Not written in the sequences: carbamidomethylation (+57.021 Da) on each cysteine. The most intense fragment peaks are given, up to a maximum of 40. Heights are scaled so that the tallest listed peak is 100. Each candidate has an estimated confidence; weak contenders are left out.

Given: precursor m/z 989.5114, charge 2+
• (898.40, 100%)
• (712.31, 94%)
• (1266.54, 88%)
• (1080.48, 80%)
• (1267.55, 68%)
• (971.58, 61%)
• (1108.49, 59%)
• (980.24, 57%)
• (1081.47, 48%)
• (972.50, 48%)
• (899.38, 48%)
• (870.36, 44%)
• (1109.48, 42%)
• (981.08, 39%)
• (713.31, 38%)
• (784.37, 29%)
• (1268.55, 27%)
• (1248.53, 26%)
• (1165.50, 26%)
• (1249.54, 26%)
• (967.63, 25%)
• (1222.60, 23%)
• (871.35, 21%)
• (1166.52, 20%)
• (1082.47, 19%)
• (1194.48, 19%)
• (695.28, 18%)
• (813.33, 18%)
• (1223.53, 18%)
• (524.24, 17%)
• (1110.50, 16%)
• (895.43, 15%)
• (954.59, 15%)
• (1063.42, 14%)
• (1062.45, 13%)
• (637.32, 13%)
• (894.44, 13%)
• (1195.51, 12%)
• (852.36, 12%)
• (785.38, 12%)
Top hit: VR[Label:13C(6)15N(4)]EEIFNPLGTPSQNMK[Label:13C(6)15N(2)] - very likely, 90%
Formula: C73[13C]12H138N18[15N]6O27S
Theoretical neutral mass: 1977.0109 Da
Mass error: -1.3 ppm
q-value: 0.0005
From protein: Interferon-induced GTP-binding protein Mx2 (MX2, P20592)
Taxon: Homo sapiens
Observed mass: 1977.008 Da
Order taken from the database: V1-E4, P8-L9, P12-K17
Ions assigned:
• (898.40, 100%) b7+
• (712.31, 94%) y6+
• (1266.54, 88%) b11+
• (1080.48, 80%) y10+
• (1267.55, 68%) b11+ iso1
• (971.58, 61%) n/a
• (1108.49, 59%) b9+
• (980.24, 57%) p-H2O++
• (1081.47, 48%) y10+ iso1
• (972.50, 48%) n/a
• (899.38, 48%) b7+ iso1
• (870.36, 44%) y8+
• (1109.48, 42%) b9+ iso1
• (981.08, 39%) n/a
• (713.31, 38%) y6+ iso1
• (784.37, 29%) b6+
• (1268.55, 27%) n/a
• (1248.53, 26%) b11-H2O+
• (1165.50, 26%) b10+
• (1249.54, 26%) n/a
• (967.63, 25%) n/a
• (1222.60, 23%) n/a
• (871.35, 21%) y8+ iso1
• (1166.52, 20%) b10+ iso1
• (1082.47, 19%) n/a
• (1194.48, 19%) y11+
• (695.28, 18%) y6-NH3+
• (813.33, 18%) y7+
• (1223.53, 18%) n/a
• (524.24, 17%) b4+
• (1110.50, 16%) n/a
• (895.43, 15%) n/a
• (954.59, 15%) n/a
• (1063.42, 14%) n/a
• (1062.45, 13%) y10-H2O+
• (637.32, 13%) b5+
• (894.44, 13%) n/a
• (1195.51, 12%) y11+ iso1
• (852.36, 12%) y8-H2O+
• (785.38, 12%) b6+ iso1

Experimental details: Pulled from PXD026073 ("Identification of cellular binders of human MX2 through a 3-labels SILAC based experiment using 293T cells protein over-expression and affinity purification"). Taxonomy: Homo sapiens. Experimental condition: strain: 293T; material: cell lysate; extract: streptavidin affinity purification. The protein sample was treated with trypsin for digestion. The experiment used LTQ Orbitrap Velos as its mass spectrometer. MS2 resolution: low (0.5 m/z tolerance).